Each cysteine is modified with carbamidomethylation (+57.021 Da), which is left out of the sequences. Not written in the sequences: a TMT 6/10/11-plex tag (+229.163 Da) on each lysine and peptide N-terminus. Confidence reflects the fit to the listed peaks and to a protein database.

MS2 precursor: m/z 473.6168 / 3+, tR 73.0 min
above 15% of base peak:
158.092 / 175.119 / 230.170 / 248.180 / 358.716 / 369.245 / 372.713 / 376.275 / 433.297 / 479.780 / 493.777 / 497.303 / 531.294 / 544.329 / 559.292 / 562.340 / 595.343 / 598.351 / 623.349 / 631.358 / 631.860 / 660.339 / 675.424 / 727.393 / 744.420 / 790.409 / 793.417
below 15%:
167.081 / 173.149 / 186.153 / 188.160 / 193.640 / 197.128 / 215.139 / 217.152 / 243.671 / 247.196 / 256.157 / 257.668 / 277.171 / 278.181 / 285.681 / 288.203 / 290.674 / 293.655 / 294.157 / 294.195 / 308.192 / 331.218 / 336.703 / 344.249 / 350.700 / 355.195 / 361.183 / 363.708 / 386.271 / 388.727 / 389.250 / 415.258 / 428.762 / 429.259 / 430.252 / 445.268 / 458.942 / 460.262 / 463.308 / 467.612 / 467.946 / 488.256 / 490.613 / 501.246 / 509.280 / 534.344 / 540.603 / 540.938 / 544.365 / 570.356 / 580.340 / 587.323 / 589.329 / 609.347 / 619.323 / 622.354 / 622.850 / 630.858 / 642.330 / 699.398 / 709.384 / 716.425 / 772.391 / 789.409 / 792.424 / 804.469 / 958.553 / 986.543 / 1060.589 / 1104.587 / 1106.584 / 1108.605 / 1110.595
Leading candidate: RQTEIEGK
Probability correct: 0.99
Alternative assignments: none
PTMs: only the fixed ones | Chemical formula: C55[13C]8H109N15[15N]2O19 | Mass error: -0.6 ppm | Explained intensity: 41% | Bond coverage: 7 of 7 | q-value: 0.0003 | Protein match: PALM2-AKAP2 fusion protein (PALM2AKAP2, Q9Y2D5) | Precursor neutral mass: 1417.829 Da | Order not fixed by the main ion series: none
Matched peaks: 376.275 [y1], 433.297 [y2], 217.152 [y2++], 562.340 [y3], 675.424 [y4], 804.469 [y5], 386.271 [b1], 193.640 [b1++], 257.668 [b2++], 308.192 [b3++], 744.420 [b4], 372.713 [b4++], 429.259 [b5++], 986.543 [b6], 493.777 [b6++], 544.329 [y3-H2O], 497.303 [b2-NH3], 598.351 [b3-NH3], 727.393 [b4-NH3], 363.708 [b4-H2O++], 716.425 [a4], 958.553 [a6], 467.612 [p-H2O+++], 467.946 [p-NH3+++], 230.170 [whole tag]

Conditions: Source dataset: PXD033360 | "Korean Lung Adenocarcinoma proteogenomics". The sample analysed here came from Homo sapiens. Sample details: material: lung tissue; clinical group: never-smoker lung adenocarcinoma without EGFR or ALK alteration; extract: tryptic peptides, high-pH reversed-phase fraction, global proteome; fraction: 5. The enzyme used for digestion was trypsin. Recorded with HCD fragmentation (instrument: Q Exactive).